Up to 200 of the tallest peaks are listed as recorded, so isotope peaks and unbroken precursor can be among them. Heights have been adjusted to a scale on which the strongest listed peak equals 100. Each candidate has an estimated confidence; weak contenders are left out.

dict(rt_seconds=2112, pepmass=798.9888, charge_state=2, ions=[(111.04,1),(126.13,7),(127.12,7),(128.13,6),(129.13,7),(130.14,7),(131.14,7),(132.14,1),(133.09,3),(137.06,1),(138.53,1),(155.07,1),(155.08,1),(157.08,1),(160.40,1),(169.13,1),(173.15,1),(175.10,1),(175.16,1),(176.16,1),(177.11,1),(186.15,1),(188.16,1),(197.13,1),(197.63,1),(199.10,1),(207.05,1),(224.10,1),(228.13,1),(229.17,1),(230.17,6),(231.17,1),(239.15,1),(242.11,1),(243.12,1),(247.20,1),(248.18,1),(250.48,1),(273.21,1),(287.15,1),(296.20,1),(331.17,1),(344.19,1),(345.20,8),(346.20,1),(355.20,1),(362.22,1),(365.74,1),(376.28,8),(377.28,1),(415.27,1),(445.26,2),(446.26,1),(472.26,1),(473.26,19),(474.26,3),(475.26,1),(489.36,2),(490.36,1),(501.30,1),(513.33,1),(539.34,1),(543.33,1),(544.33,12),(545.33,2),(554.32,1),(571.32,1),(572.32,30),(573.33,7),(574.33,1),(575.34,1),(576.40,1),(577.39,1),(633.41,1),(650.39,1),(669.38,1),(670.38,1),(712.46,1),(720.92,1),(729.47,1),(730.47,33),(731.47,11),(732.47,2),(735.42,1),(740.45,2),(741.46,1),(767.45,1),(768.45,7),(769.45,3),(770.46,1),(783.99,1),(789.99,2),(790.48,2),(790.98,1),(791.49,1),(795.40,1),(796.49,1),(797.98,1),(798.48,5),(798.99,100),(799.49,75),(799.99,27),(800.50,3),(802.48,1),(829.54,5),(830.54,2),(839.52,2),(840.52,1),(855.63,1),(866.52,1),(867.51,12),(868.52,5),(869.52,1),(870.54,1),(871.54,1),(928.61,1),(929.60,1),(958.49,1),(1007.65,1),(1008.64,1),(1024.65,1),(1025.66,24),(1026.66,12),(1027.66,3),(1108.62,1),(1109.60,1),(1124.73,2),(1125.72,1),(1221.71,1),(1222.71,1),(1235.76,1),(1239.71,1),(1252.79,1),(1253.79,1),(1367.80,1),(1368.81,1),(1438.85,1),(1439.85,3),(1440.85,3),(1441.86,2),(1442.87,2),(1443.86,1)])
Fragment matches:
376.28: y1
489.36: y2
633.41: y4
730.47: y5
365.74: y5^2+
829.54: y6
415.27: y6^2+
928.61: y7
1025.66: y8
513.33: y8^2+
1124.73: y9
1252.79: y10
345.20: b1
473.26: b2
572.32: b3
669.38: b4
768.45: b5
867.51: b6
1108.62: b9
1221.71: b10
712.46: y5-H2O
1007.65: y8-H2O
1235.76: y10-NH3
554.32: b3-H2O
445.26: a2
544.33: a3
740.45: a5
839.52: a6
789.99: precursor-H2O^2+
790.48: precursor-NH3^2+
798.99: precursor^2+
155.08: int. PG
169.13: int. VP-CO
197.13: int. VP
224.10: int. PGS-H2O
228.13: int. QV
242.11: int. PGS
296.20: int. VPV
355.20: int. PGSL
230.17: cleaved tag
126.13: reporter
127.12: reporter
128.13: reporter
129.13: reporter
130.14: reporter
131.14: reporter
132.14: reporter isotope
231.17: cleaved tag isotope
346.20: b1 isotope
377.28: y1 isotope
474.26: b2 isotope
475.26: b2 2nd isotope
490.36: y2 isotope
545.33: a3 isotope
573.33: b3 isotope
574.33: b3 2nd isotope
670.38: b4 isotope
731.47: y5 isotope
732.47: y5 2nd isotope
741.46: a5 isotope
769.45: b5 isotope
770.46: b5 2nd isotope
790.98: precursor-NH3^2+ isotope
799.49: precursor^2+ isotope
799.99: precursor^2+ 2nd isotope
800.50: precursor^2+ 3rd isotope
830.54: y6 isotope
868.52: b6 isotope
869.52: b6 2nd isotope
1008.64: y8-H2O isotope
1026.66: y8 isotope
1027.66: y8 2nd isotope
1125.72: y9 isotope
1222.71: b10 isotope
1253.79: y10 isotope
Ranked matches:
#1 [TMT6plex]-DQVPVVPGSLK[TMT6plex] - 99%
Modifications: a TMT 6/10/11-plex tag on the N-terminus and a TMT 6/10/11-plex tag on K11 | Molecular formula: C67[13C]8H127N15[15N]2O20 | Intensity explained: 92% | Cleavages seen: 9 of 10 | Protein's organism: Mus musculus | Stretches of unproven order: G8-S9

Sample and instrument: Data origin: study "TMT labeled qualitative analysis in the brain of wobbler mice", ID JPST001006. Sample from Mus musculus. Recorded for this sample: material: brain; tmt mix: wobbler and wild type; fraction: 12. Cleavage enzyme: trypsin. Spectra from Q Exactive.